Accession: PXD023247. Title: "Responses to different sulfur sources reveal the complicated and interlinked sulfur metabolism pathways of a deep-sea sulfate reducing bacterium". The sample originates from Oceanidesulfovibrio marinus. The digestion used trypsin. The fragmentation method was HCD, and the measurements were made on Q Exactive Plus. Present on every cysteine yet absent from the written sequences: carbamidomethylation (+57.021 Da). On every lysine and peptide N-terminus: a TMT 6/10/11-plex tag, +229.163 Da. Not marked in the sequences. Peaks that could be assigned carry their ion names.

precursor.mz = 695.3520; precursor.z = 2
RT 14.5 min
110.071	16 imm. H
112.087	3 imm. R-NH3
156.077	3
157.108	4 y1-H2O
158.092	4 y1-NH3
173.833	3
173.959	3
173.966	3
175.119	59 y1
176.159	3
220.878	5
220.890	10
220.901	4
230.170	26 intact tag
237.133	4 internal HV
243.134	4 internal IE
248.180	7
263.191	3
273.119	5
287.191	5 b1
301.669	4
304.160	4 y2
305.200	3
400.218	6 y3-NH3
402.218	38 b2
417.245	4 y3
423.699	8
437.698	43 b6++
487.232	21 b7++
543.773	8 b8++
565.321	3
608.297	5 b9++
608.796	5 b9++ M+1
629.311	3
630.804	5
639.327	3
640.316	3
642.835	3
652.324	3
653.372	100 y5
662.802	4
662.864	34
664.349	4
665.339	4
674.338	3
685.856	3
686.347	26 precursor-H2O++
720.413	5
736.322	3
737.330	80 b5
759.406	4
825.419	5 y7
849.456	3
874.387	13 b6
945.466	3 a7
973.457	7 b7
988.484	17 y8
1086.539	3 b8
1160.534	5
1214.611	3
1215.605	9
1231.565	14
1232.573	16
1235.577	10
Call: GDYGDHVIER - 99%
Mass error: +0.5 ppm | Matched intensity: 71% | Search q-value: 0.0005 | Measured neutral mass: 1388.689 Da